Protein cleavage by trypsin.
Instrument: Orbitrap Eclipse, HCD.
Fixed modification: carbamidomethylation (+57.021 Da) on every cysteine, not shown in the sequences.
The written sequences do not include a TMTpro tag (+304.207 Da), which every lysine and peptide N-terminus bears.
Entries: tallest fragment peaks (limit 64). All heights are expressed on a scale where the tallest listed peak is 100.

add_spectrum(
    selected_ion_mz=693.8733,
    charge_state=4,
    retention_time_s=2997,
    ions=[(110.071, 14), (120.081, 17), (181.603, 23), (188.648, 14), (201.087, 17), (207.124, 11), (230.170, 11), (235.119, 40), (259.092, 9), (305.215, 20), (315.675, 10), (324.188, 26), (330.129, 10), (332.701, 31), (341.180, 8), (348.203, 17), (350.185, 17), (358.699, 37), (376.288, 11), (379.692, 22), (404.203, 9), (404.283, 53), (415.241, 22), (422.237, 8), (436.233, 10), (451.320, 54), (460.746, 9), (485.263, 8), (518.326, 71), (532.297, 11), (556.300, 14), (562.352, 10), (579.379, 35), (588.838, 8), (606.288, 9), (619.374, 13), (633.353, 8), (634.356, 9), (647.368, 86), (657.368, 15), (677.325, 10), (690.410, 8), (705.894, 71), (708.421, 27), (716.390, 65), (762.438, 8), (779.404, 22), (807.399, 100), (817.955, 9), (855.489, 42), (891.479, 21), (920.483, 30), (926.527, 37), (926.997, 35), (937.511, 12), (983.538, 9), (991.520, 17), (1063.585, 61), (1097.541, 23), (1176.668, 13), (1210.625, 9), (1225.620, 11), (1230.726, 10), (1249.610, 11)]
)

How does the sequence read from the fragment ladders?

The uncharged mass of the precursor at m/z 693.8733 (4+) is 2771.464 Da.

y ions: C-terminus first, starting mass water plus a proton (19.018):
y1 451.320: +432.302 = K(+304.21)
y2 579.379: +128.059 = Q
y3 708.421: +129.042 = E
y4 855.489: +147.068 = F
y5 926.527: +71.038 = A
y6 1063.585: +137.058 = H
y7 1176.668: +113.083 = L/I
Going from the last y ion to the whole peptide (MH+): 1595.80 = a gap, not read here

b-ion ladder, read starting at the N-terminus, from a single proton (1.007):
b1 404.283: +403.276 = V with the terminal +304.21
b2 518.326: +114.043 = N
b3 647.368: +129.042 = E
b4 807.399: +160.031 = C(+57.02)
b5 920.483: +113.084 = L/I
b6 991.520: +71.037 = A
b8 1249.610: +258.090 = tentatively E + E

From b 1249.610, y 1176.668 and the neutral mass: 347.20 = a gap, not read here

Partial sequence: VNECLA[gap 258.090][gap 347.20]LHAFEQK. I and L are not distinguished.

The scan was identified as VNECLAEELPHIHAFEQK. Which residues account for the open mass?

EE accounts for the 258.090 gap (calc. 258.085).
LPH accounts for the 347.20 gap (calc. 347.196).
Calculated mass 2771.456 Da; observed 2771.464 Da.

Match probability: 99%
Fragment assignments:
y_1	451.320
y_2	579.379
y_3	708.421
y_4	855.489
y_5	926.527
y_6	1063.585
y_6 2+	532.297
y_7	1176.668
y_7 2+	588.838
y_8 2+	657.368
y_9 2+	705.894
y_10 2+	762.438
y_12 2+	891.479
y_13 2+	926.997
y_14 2+	983.538
b_1	404.283
b_2	518.326
b_3	647.368
b_4	807.399
b_5	920.483
b_6	991.520
b_8	1249.610
b_16 2+	1097.541
y_2-NH3	562.352
y_3-H2O	690.410
y_11-H2O 2+	817.955
a_1	376.288
a_3	619.374
a_4	779.404
internal AE	201.087
internal PH-CO	207.124
internal PH	235.119
internal EE	259.092
internal AEE	330.129
internal LPH	348.203
internal PHIH	485.263
internal PHIHA	556.300
imm. H	110.071
imm. F	120.081
cleaved tag	305.215